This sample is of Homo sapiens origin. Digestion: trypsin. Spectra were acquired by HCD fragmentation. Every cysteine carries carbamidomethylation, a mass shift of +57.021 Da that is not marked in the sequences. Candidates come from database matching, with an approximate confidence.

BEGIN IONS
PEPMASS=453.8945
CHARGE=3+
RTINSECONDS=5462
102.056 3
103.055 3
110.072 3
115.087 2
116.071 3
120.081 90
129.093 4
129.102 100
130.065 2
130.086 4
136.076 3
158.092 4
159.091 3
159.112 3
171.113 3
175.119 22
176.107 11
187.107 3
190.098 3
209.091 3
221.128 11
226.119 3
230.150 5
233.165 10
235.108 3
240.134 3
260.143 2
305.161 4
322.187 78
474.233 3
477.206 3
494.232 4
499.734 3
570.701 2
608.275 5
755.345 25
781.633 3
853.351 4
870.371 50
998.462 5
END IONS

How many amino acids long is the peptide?
Peptide length = 11 residues.

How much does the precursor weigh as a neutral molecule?
The calculation (m/z − 1.00728) × 3 returns 1358.662 Da.

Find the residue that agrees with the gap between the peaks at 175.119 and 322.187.
Measured gap 147.068 versus residue mass 147.068: a match to phenylalanine (F).

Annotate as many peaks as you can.
120.081	imm F
322.187	y2+
870.371	y7+
755.345	y6+
175.119	y1+
233.165	a2+
998.462	y8+
608.275	y5+
230.150	int TK
158.092	y1-NH3+
853.351	y7-NH3+
494.232	y4+
305.161	y2-NH3+
477.206	y4-NH3+
499.734	y8++

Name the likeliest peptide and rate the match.
#1 IFTKDFNGDFR 99%

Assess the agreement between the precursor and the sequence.
The error is -0.2 ppm relative to the theoretical m/z of 453.8946.

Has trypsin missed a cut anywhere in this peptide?
Missed cleavages: 1; C-terminal to K4.

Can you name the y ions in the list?
y1, y2, y4, y5, y6, y7 and y8.